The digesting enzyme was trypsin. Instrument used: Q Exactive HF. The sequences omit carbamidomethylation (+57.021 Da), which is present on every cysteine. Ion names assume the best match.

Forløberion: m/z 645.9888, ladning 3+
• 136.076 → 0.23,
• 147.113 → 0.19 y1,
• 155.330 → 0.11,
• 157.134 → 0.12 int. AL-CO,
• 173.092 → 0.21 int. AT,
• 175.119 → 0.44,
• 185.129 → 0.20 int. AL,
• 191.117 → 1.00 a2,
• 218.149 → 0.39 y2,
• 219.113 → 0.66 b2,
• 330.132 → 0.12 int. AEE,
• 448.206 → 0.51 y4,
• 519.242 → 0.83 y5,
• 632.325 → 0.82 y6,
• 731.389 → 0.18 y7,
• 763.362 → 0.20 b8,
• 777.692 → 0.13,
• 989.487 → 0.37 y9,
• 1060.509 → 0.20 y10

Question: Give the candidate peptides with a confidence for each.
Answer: AFATSDVALAEEVIADDAK
Conf.: almost certain, 99%